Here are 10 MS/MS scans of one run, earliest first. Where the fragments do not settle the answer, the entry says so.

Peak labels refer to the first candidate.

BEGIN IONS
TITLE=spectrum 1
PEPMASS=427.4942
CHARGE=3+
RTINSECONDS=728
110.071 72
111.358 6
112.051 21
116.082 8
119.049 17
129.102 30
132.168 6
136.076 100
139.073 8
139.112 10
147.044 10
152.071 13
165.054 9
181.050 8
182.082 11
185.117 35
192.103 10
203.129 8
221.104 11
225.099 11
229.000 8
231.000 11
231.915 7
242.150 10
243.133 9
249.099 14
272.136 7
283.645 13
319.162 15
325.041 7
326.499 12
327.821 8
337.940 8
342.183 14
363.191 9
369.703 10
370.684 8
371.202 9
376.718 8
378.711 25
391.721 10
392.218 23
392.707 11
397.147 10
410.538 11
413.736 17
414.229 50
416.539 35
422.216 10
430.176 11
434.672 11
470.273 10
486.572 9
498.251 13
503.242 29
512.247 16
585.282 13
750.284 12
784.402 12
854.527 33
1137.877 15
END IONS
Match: no peptide assigned

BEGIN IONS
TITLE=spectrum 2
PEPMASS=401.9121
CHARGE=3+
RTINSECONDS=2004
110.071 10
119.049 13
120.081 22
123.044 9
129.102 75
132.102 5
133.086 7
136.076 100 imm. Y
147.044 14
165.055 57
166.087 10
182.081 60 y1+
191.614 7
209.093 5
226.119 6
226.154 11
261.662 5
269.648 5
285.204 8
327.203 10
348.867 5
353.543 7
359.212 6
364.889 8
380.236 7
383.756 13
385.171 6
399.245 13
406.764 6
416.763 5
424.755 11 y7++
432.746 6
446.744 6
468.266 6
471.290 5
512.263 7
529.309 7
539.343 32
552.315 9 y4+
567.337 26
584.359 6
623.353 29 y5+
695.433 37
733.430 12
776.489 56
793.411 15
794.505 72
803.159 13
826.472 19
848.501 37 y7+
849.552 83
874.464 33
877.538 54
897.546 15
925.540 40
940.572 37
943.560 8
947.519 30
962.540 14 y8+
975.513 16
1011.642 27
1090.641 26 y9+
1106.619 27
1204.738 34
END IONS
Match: IKNPKATLRY, good

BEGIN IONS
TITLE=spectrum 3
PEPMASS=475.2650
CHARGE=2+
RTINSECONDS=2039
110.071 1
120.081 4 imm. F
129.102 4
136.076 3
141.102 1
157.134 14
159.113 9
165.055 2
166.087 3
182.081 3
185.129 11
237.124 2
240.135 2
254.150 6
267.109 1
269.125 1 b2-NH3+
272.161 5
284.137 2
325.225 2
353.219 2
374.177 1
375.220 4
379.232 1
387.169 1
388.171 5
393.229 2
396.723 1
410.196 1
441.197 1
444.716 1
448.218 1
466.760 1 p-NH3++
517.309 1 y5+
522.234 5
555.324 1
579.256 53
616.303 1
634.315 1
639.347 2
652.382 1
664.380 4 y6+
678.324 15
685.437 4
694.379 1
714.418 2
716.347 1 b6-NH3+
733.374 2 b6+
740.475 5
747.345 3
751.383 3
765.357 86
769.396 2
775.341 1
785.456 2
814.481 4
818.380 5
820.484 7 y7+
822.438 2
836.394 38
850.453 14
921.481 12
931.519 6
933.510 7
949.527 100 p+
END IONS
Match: ERFSGRVV, good
Probably mixed in: IASVGSREM (2+), giving 185.129 (b2+) | 272.161 (b3+) | 522.234 (y4+) | 579.256 (y5+) | 678.324 (y6+) | 765.357 (y7+) | 836.394 (y8+)

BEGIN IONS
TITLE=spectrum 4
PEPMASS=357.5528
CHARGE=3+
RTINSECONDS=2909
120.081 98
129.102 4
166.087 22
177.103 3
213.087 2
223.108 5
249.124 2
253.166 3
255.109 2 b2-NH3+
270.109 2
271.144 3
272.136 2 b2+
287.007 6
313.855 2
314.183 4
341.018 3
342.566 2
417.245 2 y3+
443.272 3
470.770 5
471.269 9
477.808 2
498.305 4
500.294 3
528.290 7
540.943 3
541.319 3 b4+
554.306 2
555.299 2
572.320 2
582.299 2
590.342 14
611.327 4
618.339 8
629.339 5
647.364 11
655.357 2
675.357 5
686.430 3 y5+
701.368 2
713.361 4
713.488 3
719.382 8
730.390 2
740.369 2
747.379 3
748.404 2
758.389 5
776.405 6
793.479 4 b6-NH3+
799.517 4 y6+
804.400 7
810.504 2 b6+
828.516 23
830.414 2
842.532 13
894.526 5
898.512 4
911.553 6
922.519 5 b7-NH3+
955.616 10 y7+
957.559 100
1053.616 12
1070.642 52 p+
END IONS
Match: DRLRIREL, fair / RDLIRRIE, speculative

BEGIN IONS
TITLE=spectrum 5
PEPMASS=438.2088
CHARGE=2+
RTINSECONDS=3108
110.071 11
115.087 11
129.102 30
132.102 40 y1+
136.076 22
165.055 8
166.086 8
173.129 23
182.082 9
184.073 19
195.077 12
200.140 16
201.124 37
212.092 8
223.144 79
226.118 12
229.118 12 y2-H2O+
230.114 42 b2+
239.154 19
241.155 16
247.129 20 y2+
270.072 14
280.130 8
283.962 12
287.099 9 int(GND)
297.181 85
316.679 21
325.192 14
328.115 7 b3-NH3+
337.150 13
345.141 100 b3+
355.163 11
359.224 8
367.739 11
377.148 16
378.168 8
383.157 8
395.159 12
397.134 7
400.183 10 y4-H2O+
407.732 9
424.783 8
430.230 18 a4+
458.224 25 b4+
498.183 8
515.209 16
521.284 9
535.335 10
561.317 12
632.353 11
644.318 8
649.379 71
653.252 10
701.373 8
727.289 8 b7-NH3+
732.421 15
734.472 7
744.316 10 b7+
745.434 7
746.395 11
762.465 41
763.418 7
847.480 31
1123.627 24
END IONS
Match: TQDLGNDL, good

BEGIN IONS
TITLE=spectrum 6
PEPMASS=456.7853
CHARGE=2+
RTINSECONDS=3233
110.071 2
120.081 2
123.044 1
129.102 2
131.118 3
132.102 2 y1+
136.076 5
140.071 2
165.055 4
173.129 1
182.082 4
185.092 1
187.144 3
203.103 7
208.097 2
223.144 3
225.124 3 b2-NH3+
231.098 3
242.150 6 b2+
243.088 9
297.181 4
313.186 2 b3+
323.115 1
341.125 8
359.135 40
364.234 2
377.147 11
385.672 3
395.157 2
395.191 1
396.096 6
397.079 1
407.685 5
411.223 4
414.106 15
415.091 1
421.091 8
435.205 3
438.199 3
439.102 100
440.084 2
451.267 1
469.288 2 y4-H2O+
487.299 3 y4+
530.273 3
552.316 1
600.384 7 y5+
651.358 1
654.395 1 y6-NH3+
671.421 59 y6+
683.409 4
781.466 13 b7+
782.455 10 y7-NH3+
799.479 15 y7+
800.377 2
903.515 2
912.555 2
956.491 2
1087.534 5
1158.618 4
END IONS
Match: IQALRQAL, tentative / IQALRAQL, speculative / LQAIRQAI, speculative

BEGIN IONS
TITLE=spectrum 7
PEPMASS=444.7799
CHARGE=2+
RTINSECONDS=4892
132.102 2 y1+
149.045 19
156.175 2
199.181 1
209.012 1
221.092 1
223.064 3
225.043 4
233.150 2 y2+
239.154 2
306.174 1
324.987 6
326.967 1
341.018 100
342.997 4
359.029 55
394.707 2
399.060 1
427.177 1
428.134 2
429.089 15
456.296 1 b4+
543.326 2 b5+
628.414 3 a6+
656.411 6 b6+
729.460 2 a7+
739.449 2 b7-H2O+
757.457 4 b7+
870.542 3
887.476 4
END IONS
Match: SRLVSLTL, good

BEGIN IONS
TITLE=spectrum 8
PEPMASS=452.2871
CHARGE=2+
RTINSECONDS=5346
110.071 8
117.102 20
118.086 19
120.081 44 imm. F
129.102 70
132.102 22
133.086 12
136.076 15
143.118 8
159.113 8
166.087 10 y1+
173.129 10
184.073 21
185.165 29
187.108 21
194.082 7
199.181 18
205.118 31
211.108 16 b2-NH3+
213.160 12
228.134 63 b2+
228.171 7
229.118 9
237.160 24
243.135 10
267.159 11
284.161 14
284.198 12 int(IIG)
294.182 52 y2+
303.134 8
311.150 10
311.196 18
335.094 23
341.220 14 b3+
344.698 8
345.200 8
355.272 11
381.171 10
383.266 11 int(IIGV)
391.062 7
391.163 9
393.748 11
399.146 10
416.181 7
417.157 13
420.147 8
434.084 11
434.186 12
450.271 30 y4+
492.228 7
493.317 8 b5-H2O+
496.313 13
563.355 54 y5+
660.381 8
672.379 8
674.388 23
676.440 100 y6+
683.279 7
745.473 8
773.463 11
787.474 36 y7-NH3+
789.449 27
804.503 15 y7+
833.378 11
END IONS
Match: VQIIGVKF, firm

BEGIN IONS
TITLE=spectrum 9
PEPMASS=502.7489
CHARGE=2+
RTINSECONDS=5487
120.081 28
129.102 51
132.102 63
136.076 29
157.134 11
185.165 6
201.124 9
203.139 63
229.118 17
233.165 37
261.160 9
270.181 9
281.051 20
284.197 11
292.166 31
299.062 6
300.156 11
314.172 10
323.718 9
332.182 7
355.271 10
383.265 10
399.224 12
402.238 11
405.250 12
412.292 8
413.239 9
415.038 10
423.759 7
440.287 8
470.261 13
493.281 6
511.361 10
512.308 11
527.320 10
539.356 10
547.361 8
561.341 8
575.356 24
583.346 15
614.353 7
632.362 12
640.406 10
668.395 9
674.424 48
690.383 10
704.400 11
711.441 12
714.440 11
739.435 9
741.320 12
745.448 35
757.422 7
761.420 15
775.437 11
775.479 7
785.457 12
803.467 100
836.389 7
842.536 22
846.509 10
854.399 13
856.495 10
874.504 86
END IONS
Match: no peptide assigned
Seems to contain ions of: YKIGLVEAL (2+), giving 132.102 (y1+) | 203.139 (y2+) | 292.166 (b2+) | 332.182 (y3+) | 405.250 (b3+) | 575.356 (b5+) | 674.424 (b6+) | 714.440 (y7+) | 803.467 (b7+) | 842.536 (y8+) | 874.504 (b8+)

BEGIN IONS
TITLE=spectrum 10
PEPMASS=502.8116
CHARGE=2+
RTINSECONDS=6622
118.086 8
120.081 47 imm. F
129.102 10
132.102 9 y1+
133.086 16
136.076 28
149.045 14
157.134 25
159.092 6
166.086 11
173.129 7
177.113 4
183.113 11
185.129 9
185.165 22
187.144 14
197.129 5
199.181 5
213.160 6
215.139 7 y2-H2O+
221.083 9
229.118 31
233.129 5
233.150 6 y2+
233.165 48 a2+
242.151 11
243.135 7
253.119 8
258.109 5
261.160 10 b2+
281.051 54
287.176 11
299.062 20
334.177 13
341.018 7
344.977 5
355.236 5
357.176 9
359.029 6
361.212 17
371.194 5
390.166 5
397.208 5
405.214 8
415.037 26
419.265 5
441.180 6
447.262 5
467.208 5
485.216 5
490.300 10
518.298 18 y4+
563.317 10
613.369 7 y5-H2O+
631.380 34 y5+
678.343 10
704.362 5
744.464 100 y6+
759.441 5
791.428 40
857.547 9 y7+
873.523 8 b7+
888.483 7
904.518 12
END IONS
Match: FILLRETL, good

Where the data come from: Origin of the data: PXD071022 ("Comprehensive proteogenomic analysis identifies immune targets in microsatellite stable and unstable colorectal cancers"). The sample derives from Homo sapiens. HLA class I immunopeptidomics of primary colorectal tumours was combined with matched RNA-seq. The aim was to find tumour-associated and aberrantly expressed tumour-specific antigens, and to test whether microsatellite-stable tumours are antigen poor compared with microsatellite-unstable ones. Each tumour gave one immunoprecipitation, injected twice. Measurement was carried out with no protease digestion. Mass spectrometer used: Orbitrap Ascend.